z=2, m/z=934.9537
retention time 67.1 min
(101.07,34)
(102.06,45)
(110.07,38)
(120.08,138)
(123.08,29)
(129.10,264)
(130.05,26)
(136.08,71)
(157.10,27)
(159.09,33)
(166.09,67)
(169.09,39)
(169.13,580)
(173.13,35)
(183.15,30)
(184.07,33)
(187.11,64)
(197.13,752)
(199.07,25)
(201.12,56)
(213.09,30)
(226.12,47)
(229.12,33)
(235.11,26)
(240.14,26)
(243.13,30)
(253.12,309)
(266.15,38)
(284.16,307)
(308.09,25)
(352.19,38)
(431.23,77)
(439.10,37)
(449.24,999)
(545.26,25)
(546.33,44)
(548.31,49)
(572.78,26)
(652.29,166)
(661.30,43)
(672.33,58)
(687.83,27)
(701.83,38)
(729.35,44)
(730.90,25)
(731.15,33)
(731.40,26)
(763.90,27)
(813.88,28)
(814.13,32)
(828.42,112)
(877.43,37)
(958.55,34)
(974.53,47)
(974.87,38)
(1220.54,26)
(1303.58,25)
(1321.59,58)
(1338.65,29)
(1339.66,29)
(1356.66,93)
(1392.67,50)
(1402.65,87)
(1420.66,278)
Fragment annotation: 166.09: y1, 253.12: y2, 352.19: y3, 449.24: y4, 548.31: y5, 157.10: b2, 672.33: b7, 729.35: b8, 828.42: b9, 545.26: b12²⁺, 1220.54: b13, 1321.59: b14, 661.30: b14²⁺, 1420.66: b15, 235.11: y2-H2O, 431.23: y4-H2O, 1303.58: b14-H2O, 652.29: b14-H2O²⁺, 1356.66: b15-CH4SO, 1402.65: b15-H2O, 701.83: b15-H2O²⁺, 129.10: a2, 1392.67: a15, 169.13: internal VP-CO, 173.13: internal TV-CO, 187.11: internal VS, 197.13: internal VP, 201.12: internal TV, 266.15: internal PVS-H2O, 284.16: internal PVS, 120.08: immonium F
Interpretation: VGGTNDKGVGM[+15.9949]GMTVPVSF
ID confidence: probable, 90%
Not ruled out: VGGTNDKGVGMGM[+15.9949]TVPVSF, outside chance, 5%
Localization is not certain.
Monoisotopic mass: 1867.8808 Da | Precursor mass error: +6.4 ppm | Matched intensity: 82% | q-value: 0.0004 | Source protein: Heme-binding protein 1 (Hebp1, Q9R257) | Protein positions: 66-84 | Measured neutral mass: 1867.893 Da

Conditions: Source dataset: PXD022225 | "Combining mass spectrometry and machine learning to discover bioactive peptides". Sample organism: Mus musculus. Experimental condition: material: brain; strain: C57BL/KS; genotype: Lepr db/+; health: lean control; time: age 15 weeks. Prep note: protease digestion skipped. MS/MS fragmentation: HCD.